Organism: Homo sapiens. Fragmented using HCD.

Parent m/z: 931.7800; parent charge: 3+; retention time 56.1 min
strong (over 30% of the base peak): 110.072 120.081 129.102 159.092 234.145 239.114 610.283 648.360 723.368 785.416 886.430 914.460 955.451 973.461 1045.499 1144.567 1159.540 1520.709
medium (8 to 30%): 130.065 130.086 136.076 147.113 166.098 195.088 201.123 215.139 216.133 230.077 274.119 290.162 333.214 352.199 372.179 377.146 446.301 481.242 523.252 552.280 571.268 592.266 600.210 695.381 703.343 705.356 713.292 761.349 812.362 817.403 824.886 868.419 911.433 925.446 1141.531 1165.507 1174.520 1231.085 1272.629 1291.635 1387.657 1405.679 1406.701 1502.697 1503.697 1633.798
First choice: HTLEEIYSWIDNFVMEHSDIVSK at M+1 (fairly confident, 90%)
Mods: none
Molecular formula: C126H186N30O40S
Monoisotopic mass: 2791.3163 Da
Protein match: Carboxypeptidase A5 (CPA5, Q8WXQ8)
Species: Homo sapiens
Neutral mass: 2792.318 Da (M+1 peak)
Explained peaks: imm. H 110.072; imm. F 120.081; y1-H2O+ 129.102; y1-NH3+ 130.086; imm. Y 136.076; y1+ 147.113; imm. W 159.092; y4-NH3++ 215.139; y2-H2O+ 216.133; internal DN 230.077; y2+ 234.145; b2+ 239.114; internal SW 274.119; y3+ 333.214; b3+ 352.199; internal LEE 372.179; internal DNF 377.146; y4+ 446.301; b4+ 481.242; y9++ 523.252; b9-H2O++ 571.268; b5-H2O+ 592.266; b5+ 610.283; y6+ 648.360; y12++ 703.343; b6-H2O+ 705.356; b6+ 723.368; y7+ 785.416; y14++ 817.403; b13++ 824.886; b7-H2O+ 868.419; b7+ 886.430; y8+ 914.460; p-H2O+++ 925.446; b8-H2O+ 955.451; b8+ 973.461; y9+ 1045.499; b9-H2O+ 1141.531; y10+ 1144.567; b9+ 1159.540; b19-NH3++ 1165.507; b10+ 1272.629; y11+ 1291.635; b11+ 1387.657; y12+ 1405.679; y13-H2O+ 1502.697; y13-H2O+ iso1 1503.697; y13+ 1520.709; y14+ 1633.798